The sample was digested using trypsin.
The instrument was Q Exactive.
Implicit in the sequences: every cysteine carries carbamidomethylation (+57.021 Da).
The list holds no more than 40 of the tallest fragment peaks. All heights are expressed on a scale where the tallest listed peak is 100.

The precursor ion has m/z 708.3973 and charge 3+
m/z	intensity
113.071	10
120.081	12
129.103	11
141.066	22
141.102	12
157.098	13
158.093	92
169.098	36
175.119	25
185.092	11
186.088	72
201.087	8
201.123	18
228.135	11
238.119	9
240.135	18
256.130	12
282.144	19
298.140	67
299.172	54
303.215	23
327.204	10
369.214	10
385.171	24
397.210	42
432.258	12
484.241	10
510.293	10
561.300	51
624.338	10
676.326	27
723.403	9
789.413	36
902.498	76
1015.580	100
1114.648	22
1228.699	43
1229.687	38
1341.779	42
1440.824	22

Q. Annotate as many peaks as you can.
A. 175.119 y1 +R, 303.215 y2 +K, 432.258 y3 +E, 561.300 y4 +E, 676.326 y5 +D, 789.413 y6 +L, 902.498 y7 +I, 1015.580 y8 +I, 1114.648 y9 +V, 1228.699 y10 +N, 1341.779 y11 +L, 186.088 b2 +NA, 299.172 b3 +L, 282.144 b3-NH3, 158.093 a2, 141.102 int PA-CO, 157.098 int SP-CO, 169.098 int PA, 185.092 int SP, 201.087 int AE, 201.123 int LS, 228.135 int LN, 238.119 int SPA-H2O, 256.130 int SPA, 298.140 int PAE, 327.204 int VLN, 369.214 int ALSP, 385.171 int SPAE, 397.210 int PAEV, 510.293 int PAEVL, 624.338 int PAEVLN

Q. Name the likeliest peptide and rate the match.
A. NALSPAEVLNVIILDEEKR
Conf.: 99%
Alternatives: none in contention

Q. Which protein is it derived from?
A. Transcription termination/antitermination protein NusA (nusA, A0A0B7GWF1, Treponema phagedenis), residues 284 to 302.

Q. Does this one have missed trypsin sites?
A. 1, located after K18.